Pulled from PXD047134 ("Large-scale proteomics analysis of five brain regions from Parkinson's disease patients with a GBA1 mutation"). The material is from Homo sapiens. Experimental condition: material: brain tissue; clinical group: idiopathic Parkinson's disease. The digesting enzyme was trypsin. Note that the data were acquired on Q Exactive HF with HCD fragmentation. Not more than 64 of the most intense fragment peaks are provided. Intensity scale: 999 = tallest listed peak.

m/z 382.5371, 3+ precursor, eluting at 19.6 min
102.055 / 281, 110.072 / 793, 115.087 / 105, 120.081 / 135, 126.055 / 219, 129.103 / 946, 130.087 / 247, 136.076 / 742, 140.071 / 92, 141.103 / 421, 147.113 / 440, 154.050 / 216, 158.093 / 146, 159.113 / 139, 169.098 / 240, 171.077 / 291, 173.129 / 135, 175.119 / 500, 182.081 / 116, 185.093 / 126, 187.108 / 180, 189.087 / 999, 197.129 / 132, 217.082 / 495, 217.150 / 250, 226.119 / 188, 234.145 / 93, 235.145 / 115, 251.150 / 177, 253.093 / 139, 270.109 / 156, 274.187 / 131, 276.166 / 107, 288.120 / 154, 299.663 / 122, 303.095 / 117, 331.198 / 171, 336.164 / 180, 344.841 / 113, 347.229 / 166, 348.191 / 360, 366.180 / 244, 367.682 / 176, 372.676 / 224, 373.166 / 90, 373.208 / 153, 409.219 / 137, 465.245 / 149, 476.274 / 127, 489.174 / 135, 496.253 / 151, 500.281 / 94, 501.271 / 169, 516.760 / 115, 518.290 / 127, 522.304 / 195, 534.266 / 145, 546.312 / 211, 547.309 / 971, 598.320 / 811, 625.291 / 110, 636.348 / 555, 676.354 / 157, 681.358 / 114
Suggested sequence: LHDVYENKK
Conf.: confident
Could also be: nothing close
Chemical formula: C51H80N14O16
Monoisotopic mass: 1144.5877 Da
Bond coverage: 6 of 8
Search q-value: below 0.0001
Observed mass: 1144.589 Da
Order taken from the database: E6-K8
Annotation:
  129.103 y1-H2O
  110.072 immonium H
  136.076 immonium Y
  147.113 y1
  102.055 immonium E
  130.087 y1-NH3
  366.180 b3
  251.150 b2
  501.271 y4-NH3
  465.245 b4
  518.290 y4
  516.760 y8^2
  681.358 y5
  344.841 y8^3
  500.281 y4-H2O